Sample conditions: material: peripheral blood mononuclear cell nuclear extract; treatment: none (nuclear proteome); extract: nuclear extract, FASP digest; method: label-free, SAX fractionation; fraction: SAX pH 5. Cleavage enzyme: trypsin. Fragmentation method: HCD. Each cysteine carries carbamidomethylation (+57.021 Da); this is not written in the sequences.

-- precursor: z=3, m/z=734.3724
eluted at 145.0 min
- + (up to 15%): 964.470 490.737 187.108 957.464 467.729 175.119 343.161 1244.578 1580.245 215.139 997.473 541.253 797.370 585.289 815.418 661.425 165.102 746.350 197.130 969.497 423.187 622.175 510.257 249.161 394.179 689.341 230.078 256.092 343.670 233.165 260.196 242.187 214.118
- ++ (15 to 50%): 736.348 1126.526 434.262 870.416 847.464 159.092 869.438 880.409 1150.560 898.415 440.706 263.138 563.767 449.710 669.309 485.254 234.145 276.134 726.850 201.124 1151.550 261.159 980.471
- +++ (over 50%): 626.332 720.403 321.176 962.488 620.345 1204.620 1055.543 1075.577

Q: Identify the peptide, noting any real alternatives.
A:
- FQQHQQTVEIDNLWISSK	very strong

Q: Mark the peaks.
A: 234.15 is y2 +SK, 321.18 is y3 +S, 434.26 is y4 +I, 620.35 is y5 +W, 847.46 is y7 +NL, 962.49 is y8 +D, 1075.58 is y9 +I, 1204.62 is y10 +E, 276.13 is b2 +FQ, 541.25 is b4 +QH, 669.31 is b5 +Q, 797.37 is b6 +Q, 898.42 is b7 +T, 449.71 is b7(2+), 997.47 is b8 +V, 1126.53 is b9 +E, 563.77 is b9(2+), 880.41 is b7-H2O, 440.71 is b7-H2O(2+), 980.47 is b8-NH3, 490.74 is b8-NH3(2+), 870.42 is a7, 201.12 is int(TV), 230.08 is int(DN), 343.16 is int(IDN), 159.09 is W immonium

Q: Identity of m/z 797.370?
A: Identity of m/z 797.370: b6 - the first 6 residues (FQQHQQ), charge 1+.

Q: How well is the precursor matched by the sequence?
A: Referenced to the computed m/z of 734.3710, the error is +1.9 ppm.

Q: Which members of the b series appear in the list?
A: b2, b4, b5, b6, b7, b8 and b9.

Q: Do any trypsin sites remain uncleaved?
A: It has none.